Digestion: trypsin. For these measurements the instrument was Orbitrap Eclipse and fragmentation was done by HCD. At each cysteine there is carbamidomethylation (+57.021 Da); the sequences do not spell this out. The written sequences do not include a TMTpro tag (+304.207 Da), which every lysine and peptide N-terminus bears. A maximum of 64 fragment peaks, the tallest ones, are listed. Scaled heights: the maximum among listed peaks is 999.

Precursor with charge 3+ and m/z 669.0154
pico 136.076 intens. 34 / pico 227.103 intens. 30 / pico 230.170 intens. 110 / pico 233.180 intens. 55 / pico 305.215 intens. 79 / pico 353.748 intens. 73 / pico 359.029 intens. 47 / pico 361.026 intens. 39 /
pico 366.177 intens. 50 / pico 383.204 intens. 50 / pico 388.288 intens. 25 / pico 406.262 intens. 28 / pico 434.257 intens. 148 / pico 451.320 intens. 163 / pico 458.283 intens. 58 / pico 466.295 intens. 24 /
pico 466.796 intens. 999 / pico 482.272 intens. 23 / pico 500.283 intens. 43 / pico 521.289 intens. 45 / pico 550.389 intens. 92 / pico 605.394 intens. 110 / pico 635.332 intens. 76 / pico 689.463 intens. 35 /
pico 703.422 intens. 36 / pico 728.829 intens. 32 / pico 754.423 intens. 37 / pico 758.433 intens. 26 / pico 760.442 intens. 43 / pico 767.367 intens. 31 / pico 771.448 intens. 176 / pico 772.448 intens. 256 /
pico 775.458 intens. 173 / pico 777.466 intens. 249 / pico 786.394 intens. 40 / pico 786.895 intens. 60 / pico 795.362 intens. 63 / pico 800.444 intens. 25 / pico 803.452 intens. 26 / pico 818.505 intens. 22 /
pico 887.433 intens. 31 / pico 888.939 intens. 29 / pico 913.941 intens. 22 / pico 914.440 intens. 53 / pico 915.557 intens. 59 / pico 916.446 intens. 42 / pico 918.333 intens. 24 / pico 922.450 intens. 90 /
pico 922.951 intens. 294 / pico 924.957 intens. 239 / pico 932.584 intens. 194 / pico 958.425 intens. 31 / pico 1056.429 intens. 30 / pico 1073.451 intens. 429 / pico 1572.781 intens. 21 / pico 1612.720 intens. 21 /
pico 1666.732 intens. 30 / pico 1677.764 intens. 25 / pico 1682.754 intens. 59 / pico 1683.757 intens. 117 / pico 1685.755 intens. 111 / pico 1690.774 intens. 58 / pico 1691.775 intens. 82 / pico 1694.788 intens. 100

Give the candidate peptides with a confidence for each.
ESNCYDPERVK
Estimated confidence: firm

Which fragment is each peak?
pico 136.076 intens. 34 immonium Y / pico 227.103 intens. 30 int PE / pico 230.170 intens. 110 ? / pico 233.180 intens. 55 ? / pico 305.215 intens. 79 tag ion / pico 353.748 intens. 73 y(3)^2 / pico 359.029 intens. 47 ? / pico 361.026 intens. 39 ? /
pico 366.177 intens. 50 ? / pico 383.204 intens. 50 int PER / pico 388.288 intens. 25 ? / pico 406.262 intens. 28 a(1) / pico 434.257 intens. 148 b(1) / pico 451.320 intens. 163 y(1) / pico 458.283 intens. 58 y(5)-NH3^2 / pico 466.295 intens. 24 ? /
pico 466.796 intens. 999 y(5)^2 / pico 482.272 intens. 23 int PERV / pico 500.283 intens. 43 ? / pico 521.289 intens. 45 b(2) / pico 550.389 intens. 92 y(2) / pico 605.394 intens. 110 ? / pico 635.332 intens. 76 b(3) / pico 689.463 intens. 35 y(3)-NH3 /
pico 703.422 intens. 36 ? / pico 728.829 intens. 32 ? / pico 754.423 intens. 37 ? / pico 758.433 intens. 26 ? / pico 760.442 intens. 43 ? / pico 767.367 intens. 31 a(4) / pico 771.448 intens. 176 ? / pico 772.448 intens. 256 ? /
pico 775.458 intens. 173 ? / pico 777.466 intens. 249 ? / pico 786.394 intens. 40 y(10)^2 / pico 786.895 intens. 60 y(10)^2 M+1 / pico 795.362 intens. 63 b(4) / pico 800.444 intens. 25 ? / pico 803.452 intens. 26 ? / pico 818.505 intens. 22 y(4)-NH3 /
pico 887.433 intens. 31 ? / pico 888.939 intens. 29 ? / pico 913.941 intens. 22 ? / pico 914.440 intens. 53 ? / pico 915.557 intens. 59 y(5)-NH3 / pico 916.446 intens. 42 ? / pico 918.333 intens. 24 ? / pico 922.450 intens. 90 ? /
pico 922.951 intens. 294 ? / pico 924.957 intens. 239 ? / pico 932.584 intens. 194 y(5) / pico 958.425 intens. 31 b(5) / pico 1056.429 intens. 30 b(6)-NH3 / pico 1073.451 intens. 429 b(6) / pico 1572.781 intens. 21 ? / pico 1612.720 intens. 21 ? /
pico 1666.732 intens. 30 ? / pico 1677.764 intens. 25 ? / pico 1682.754 intens. 59 ? / pico 1683.757 intens. 117 ? / pico 1685.755 intens. 111 ? / pico 1690.774 intens. 58 ? / pico 1691.775 intens. 82 ? / pico 1694.788 intens. 100 ?

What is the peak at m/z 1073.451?
m/z 1073.451 is identified as b(6), representing the first 6 residues (ESNCYD), charge 1+.

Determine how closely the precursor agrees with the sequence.
Calc. m/z 669.0150, error +0.6 ppm.

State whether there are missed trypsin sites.
1, located after R9.

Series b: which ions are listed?
b1, b2, b3, b4, b5 and b6.